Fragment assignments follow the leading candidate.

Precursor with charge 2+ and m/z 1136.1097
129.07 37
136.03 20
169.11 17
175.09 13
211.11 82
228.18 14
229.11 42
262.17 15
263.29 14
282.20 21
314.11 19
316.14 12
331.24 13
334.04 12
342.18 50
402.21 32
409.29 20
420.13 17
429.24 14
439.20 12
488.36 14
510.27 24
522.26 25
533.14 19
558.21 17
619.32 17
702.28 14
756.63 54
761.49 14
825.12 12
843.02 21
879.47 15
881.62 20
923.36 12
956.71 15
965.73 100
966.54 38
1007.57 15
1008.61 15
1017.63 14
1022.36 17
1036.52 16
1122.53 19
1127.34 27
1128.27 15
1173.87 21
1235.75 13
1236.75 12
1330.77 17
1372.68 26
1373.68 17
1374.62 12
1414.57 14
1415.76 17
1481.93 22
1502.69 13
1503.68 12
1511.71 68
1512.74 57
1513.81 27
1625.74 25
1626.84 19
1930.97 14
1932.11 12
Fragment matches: y3+ = 409.29 | y4+ = 522.26 | y7+ = 879.47 | y8+ = 1007.57 | y9+ = 1122.53 | y10+ = 1235.75 | y11+ = 1372.68 | y13++ = 825.12 | y14++ = 881.62 | y16++ = 965.73 | y17++ = 1022.36 | b2+ = 229.11 | b3+ = 342.18 | b4+ = 439.20 | b5+ = 510.27 | b9+ = 1036.52 | y1-H2O+ = 129.07 | y2-H2O+ = 228.18 | y5-H2O+ = 619.32 | y16-H2O++ = 956.71 | b2-H2O+ = 211.11 | a3+ = 314.11 | precursor-H2O++ = 1127.34 | Y immonium = 136.03 | y10+ M+1 = 1236.75 | y11+ M+1 = 1373.68
Shortlist:
1) (ac)-SVLPALFEHIDKNQDLYVK 99%
Mods: acetylation on the N-terminus; Intensity explained: 47%; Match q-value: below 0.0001; Precursor neutral mass: 2270.205 Da; Order not fixed by the main ion series: S1-V2, F7-E8, N13-D15, Y17-K19

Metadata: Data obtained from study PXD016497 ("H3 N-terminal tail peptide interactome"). The specimen is from Xenopus laevis. The sample: material: egg extract; extract: biotinylated H3.3 N-terminal tail peptide pull-down, streptavidin beads. The proteins were cleaved with trypsin. Instrument used: Orbitrap Fusion. Fragmentation used: HCD. Fragment tolerance: 0.5 m/z.